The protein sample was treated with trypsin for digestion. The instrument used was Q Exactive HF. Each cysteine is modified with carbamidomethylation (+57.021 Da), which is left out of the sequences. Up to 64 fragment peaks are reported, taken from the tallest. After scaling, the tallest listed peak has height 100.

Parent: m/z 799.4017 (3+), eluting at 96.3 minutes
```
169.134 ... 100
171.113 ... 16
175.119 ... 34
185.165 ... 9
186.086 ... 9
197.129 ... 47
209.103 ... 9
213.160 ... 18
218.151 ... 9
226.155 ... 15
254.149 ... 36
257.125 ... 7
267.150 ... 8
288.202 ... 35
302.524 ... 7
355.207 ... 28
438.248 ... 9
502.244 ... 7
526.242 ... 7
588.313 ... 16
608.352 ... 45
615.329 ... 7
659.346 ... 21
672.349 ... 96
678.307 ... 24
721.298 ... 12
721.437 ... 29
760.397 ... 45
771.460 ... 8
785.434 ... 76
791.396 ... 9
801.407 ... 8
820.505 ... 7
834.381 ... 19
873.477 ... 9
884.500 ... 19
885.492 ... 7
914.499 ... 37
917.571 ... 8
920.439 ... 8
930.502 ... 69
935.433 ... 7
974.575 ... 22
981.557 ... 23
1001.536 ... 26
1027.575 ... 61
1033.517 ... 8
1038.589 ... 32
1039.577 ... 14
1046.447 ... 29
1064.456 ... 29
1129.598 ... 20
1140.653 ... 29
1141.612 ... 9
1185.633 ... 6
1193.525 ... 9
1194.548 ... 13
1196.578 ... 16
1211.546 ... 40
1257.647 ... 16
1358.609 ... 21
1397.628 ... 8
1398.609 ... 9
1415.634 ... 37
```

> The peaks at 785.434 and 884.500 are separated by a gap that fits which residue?
The gap is 99.066, which matches valine (V), residue mass 99.068.

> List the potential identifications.
1. EGSYFHLTEFFGPVLGIM(+15.99)HAK (good)

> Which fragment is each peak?
* 218.15 = y2
* 355.21 = y3
* 502.24 = y4
* 615.33 = y5
* 672.35 = y6
* 785.43 = y7
* 884.50 = y8
* 981.56 = y9
* 1038.59 = y10
* 1185.63 = y11
* 721.30 = b6
* 834.38 = b7
* 935.43 = b8
* 1064.46 = b9
* 1211.55 = b10
* 1358.61 = b11
* 1415.63 = b12
* 438.25 = y4-CH4SO
* 608.35 = y6-CH4SO
* 721.44 = y7-CH4SO
* 820.51 = y8-CH4SO
* 974.58 = y10-CH4SO
* 1046.45 = b9-H2O
* 1193.53 = b10-H2O
* 1397.63 = b12-H2O
* 254.15 = internal GPV